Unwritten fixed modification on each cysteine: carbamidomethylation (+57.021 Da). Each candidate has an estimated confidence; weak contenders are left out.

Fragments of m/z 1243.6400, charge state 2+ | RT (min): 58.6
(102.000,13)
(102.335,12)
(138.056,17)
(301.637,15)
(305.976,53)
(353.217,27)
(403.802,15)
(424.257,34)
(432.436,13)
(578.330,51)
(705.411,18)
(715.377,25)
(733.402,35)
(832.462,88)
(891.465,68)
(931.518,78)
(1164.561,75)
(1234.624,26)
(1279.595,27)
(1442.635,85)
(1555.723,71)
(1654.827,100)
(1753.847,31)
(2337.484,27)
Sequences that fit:
1. [+26.0157]-LGVGAATHVVIYDASDQGLYSAPR (0.40)
2. something else (0.60)
Precursor neutral mass: 2485.265 Da
Labelled peaks: 353.217: b4; 424.257: b5; 578.330: b7-H2O; 715.377: b8-H2O; 733.402: b8; 832.462: b9; 891.465: y8; 931.518: b10; 1164.561: y11; 1234.624: p-H2O++; 1279.595: y12; 1442.635: y13; 1555.723: y14; 1654.827: y15; 1753.847: y16

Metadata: Organism of origin: Homo sapiens. The sample: run type: fraction series; material: kidney cortex biopsy, pooled; fraction: gel slice 17. The peptides come from proteins digested with trypsin. The peptides were measured on Q Exactive HF.